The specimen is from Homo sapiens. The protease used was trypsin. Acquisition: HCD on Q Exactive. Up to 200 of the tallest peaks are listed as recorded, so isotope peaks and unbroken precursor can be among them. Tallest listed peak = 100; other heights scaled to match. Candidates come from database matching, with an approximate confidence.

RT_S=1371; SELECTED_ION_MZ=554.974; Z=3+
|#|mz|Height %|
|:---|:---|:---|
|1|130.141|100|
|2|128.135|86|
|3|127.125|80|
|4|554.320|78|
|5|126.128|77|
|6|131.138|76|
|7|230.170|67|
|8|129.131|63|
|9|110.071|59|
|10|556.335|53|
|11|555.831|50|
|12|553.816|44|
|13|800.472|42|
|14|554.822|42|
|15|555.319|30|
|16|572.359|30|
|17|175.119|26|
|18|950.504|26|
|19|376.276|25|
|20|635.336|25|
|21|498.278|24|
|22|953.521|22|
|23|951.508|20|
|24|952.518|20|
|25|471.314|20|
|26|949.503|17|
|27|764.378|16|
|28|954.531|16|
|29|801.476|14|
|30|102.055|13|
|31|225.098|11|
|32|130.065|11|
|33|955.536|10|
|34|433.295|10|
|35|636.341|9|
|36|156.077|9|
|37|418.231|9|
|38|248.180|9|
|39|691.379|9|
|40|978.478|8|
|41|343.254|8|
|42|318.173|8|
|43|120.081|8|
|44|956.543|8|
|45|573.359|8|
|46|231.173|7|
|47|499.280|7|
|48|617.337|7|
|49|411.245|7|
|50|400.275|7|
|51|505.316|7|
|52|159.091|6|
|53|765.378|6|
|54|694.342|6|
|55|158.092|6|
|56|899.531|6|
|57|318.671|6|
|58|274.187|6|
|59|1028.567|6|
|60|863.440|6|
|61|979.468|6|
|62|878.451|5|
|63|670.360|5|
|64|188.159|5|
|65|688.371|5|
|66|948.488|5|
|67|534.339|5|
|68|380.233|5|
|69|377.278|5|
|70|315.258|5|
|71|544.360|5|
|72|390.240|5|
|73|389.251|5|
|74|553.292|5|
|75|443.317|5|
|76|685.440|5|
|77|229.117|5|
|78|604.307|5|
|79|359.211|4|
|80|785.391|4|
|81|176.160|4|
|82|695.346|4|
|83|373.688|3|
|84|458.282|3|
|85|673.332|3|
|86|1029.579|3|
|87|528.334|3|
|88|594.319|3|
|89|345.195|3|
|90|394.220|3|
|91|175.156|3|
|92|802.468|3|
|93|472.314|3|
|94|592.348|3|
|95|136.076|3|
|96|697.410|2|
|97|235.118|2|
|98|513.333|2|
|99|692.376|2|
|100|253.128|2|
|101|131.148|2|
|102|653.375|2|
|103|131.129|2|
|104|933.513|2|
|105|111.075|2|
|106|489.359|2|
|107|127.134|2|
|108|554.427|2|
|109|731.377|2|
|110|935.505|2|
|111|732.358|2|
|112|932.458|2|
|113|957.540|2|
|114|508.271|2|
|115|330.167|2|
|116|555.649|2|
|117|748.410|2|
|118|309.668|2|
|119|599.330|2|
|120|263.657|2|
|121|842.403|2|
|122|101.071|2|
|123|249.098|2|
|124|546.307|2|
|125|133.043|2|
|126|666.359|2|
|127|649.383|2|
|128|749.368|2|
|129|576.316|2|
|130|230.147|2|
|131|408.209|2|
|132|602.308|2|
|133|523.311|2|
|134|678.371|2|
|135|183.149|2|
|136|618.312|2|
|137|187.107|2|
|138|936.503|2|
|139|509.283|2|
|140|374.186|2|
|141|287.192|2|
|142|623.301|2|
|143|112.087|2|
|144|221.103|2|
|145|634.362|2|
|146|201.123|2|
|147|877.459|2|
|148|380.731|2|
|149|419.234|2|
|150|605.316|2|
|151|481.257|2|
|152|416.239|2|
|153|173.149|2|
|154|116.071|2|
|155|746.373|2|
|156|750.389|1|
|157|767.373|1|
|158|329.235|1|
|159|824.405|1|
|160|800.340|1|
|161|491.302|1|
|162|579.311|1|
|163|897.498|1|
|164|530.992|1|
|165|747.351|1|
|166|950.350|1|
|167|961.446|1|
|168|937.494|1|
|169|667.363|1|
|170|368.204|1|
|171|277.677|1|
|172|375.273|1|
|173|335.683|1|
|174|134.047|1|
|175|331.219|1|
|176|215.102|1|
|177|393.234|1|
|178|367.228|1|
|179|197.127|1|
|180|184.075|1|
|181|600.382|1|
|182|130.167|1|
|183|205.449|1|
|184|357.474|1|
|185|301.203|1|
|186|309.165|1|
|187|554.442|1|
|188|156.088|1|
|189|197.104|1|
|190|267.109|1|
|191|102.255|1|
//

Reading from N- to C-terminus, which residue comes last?
Residue: arginine (R).

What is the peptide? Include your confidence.
[TMT6plex]-LGATIDVEHSHVR
Certainty: 99%

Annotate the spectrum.
102.055	immonium E
110.071	immonium H
111.075	immonium H isotope
112.087	immonium R-17
126.128	reporter
127.125	reporter
127.134	reporter
128.135	reporter
129.131	reporter
130.141	reporter
131.138	reporter
131.148	reporter
158.092	y1-17
175.119	y1
187.107	int. DV-28
197.104	int. HS-28
201.123	int. ID-28
215.102	int. DV
225.098	int. HS
229.117	int. ID
230.170	whole tag
231.173	whole tag isotope
249.098	int. EH-18
267.109	int. EH
274.187	y2
309.165	y5-18^2+
315.258	a1
318.173	y5^2+
330.167	int. TID
343.254	b1
373.688	y6-18^2+
393.234	y3-18
394.220	y3-17
400.275	b2
411.245	y3
443.317	a3
471.314	b3
472.314	b3 isotope
481.257	y4-17
498.278	y4
499.280	y4 isotope
572.359	b4
573.359	b4 isotope
618.312	y5-17
635.336	y5
636.341	y5 isotope
685.440	b5
746.373	y6-18
747.351	y6-17
764.378	y6
765.378	y6 isotope
800.472	b6
801.476	b6 isotope
863.440	y7
899.531	b7
961.446	y8-17
978.478	y8

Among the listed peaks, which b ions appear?
b1, b2, b3, b4, b5, b6 and b7.

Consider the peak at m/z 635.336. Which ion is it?
The m/z 635.336 peak is y5, meaning the last 5 residues (HSHVR), charge 1+.

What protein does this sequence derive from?
Ras-related GTP-binding protein A (RRAGA, Q7L523), residues 39 to 51.

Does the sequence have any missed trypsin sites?
There are none.